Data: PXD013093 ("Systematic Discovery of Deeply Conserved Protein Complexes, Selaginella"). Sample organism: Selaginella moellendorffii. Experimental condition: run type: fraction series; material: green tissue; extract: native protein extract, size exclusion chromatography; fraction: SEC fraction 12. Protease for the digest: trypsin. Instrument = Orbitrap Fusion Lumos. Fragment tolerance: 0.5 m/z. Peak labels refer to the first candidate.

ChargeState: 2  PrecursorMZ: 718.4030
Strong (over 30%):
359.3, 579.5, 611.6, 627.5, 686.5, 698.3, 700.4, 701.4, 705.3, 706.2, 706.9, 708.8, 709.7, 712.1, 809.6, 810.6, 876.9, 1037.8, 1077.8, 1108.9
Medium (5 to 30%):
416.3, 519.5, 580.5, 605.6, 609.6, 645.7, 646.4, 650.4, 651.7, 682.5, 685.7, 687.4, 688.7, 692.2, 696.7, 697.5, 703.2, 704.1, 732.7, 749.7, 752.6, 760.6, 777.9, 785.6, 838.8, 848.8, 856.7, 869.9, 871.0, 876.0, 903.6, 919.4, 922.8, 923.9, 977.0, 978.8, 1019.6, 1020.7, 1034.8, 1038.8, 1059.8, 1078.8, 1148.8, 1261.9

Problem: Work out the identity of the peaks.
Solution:
  359.3 y3
  519.5 y9²⁺
  605.6 y5
  609.6 b6-H2O
  611.6 y11²⁺
  627.5 b6
  709.7 p-H2O²⁺
  752.6 y6
  809.6 y7
  810.6 y7 iso1
  922.8 y8
  923.9 y8 iso1
  978.8 b9
  1020.7 y9-NH3
  1037.8 y9
  1038.8 y9 iso1
  1059.8 b10-H2O
  1077.8 b10
  1078.8 b10 iso1
  1108.9 y10
  1148.8 b11
  1261.9 b12

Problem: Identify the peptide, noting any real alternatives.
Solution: ITLADLGM[Oxidation]FVAIR [99%]